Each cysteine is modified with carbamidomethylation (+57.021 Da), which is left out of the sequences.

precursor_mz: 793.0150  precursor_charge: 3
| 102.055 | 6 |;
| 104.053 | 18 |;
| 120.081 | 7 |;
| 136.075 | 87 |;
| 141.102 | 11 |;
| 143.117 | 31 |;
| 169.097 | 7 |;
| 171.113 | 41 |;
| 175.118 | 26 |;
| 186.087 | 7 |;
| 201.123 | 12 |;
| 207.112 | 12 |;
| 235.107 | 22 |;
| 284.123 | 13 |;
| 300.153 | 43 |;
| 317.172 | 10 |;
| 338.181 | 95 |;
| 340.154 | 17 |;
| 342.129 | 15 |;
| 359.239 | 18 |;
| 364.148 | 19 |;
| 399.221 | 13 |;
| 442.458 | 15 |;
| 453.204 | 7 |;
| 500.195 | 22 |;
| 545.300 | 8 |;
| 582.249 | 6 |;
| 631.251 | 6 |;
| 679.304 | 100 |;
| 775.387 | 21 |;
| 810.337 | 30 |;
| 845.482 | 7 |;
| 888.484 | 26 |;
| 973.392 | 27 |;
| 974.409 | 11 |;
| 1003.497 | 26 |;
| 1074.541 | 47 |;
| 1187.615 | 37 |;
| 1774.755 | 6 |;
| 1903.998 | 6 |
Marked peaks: y5 679.304; y2 338.181; immonium Y 136.075; y6 810.337; y7 973.392; y1 175.118; int. PADTD 500.195; b2 235.107; b3 364.148; immonium M 104.053; y5++ 340.154; int. PED 342.129; int. PAD 284.123; a2 207.112; int. PA-CO 141.102; y3 453.204; int. PA 169.097; y4 582.249; immonium E 102.055
Proposed sequence: YAEIWEPADTDLYMPEDYR
Estimated probability: 99%
Other contenders: nothing close
Mods: none | Calculated monoisotopic mass: 2376.0256 Da | Mass error: -1.0 ppm | Intensity explained: 57% | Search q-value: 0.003 | From protein: Major surface protein (HMPREF9195_00983, A0AA87NTL4) | Protein positions: 138-156 | Measured neutral mass: 2376.023 Da | Peptide ends: one end was not made by the enzyme

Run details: Sample details: material: cell pellet. Enzyme used for proteolysis: trypsin. Acquisition instrument: Q Exactive.